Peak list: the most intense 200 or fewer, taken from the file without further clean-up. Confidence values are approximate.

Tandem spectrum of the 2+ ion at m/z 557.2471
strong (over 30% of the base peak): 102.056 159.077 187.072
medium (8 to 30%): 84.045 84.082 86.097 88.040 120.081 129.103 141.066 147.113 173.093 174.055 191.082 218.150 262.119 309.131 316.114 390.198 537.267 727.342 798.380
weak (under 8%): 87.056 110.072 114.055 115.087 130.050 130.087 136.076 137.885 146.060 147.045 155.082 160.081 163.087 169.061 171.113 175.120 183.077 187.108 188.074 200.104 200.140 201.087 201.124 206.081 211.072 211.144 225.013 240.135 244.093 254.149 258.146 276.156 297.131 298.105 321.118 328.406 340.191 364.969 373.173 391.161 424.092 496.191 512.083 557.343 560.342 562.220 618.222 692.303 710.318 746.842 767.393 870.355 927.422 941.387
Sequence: EGEVM(ox)DVYR
How sure: probable, 90%
Theoretical neutral mass: 1112.4808 Da | Precursor error: -1.1 ppm | Intensity explained: 46% | Bond coverage: 4 of 8 | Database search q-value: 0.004 | Protein: Zinc finger protein Aiolos (IKZF3, Q9UKT9) | Measured neutral mass: 1112.480 Da
Ion assignments:
175.120: y1 +R
798.380: y6
927.422: y7 +E
187.072: b2 +EG
316.114: b3 +E
562.220: b5 +VM(ox)
169.061: b2-H2O
298.105: b3-H2O
102.056: a1
159.077: a2
84.045: imm. E-H2O
88.040: imm. D
136.076: imm. Y
160.081: a2 M+1
188.074: b2 M+1

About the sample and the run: The biological source of the sample is Homo sapiens. Sample conditions: material: pottery residue (ceramic sherd powder); setting: archaeological site, Early Bronze Age ritual enclosure; time: Early Bronze Age (third millennium BCE); extract: sequential acidic and alkaline SDS extraction, pooled. Digestion of the proteins employed trypsin. Acquisition instrument: Q Exactive Plus. Processing: isotope clusters collapsed and converted to charge 1; other peaks left as measured.